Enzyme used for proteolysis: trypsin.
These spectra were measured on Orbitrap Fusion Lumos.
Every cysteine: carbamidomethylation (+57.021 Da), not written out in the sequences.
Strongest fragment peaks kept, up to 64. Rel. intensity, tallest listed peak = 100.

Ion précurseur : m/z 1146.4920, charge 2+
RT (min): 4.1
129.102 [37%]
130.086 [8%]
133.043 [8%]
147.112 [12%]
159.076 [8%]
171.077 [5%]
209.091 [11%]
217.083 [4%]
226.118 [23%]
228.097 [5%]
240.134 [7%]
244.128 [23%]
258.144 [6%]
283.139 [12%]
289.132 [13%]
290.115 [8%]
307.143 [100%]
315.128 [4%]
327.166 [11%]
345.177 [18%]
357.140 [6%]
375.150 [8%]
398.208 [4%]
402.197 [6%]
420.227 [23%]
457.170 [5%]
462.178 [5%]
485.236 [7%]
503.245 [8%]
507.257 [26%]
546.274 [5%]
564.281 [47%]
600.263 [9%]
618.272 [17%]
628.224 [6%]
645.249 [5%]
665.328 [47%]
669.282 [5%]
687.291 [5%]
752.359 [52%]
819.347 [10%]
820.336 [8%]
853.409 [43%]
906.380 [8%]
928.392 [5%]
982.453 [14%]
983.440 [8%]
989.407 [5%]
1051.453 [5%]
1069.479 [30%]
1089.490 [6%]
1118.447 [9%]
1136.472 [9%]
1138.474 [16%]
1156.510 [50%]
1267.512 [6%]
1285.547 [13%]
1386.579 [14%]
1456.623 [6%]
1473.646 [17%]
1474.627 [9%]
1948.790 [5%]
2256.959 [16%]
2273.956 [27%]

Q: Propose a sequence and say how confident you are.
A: DKTGTDSNSTESSETSTGSLCK (confidence 99%)

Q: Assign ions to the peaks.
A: {"y1-H2O": 129.10, "y1-NH3": 130.09, "C(cam) immonium": 133.04, "y1": 147.11, "int TG": 159.08, "int TD": 217.08, "b2-H2O": 226.12, "int GSL-H2O": 240.13, "b2": 244.13, "int GSL": 258.14, "y2-H2O": 289.13, "y2-NH3": 290.12, "y2": 307.14, "b3-H2O": 327.17, "b3": 345.18, "int TGTD": 375.15, "b4": 402.20, "y3": 420.23, "b5-H2O": 485.24, "b5": 503.25, "y4": 507.26, "y5-H2O": 546.27, "y5": 564.28, "b6-H2O": 600.26, "b6": 618.27, "y6": 665.33, "b7-H2O": 687.29, "y7": 752.36, "b8": 819.35, "y8": 853.41, "b9": 906.38, "y9": 982.45, "b10-H2O": 989.41, "y10": 1069.48, "b11-H2O": 1118.45, "b11": 1136.47, "y11": 1156.51, "y12": 1285.55, "y14-NH3": 1456.62, "y14": 1473.65}

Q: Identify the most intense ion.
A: The m/z 307.143 peak is y2, meaning the last 2 residues (CK), charge 1+.

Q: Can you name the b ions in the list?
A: b2, b3, b4, b5, b6, b8, b9 and b11.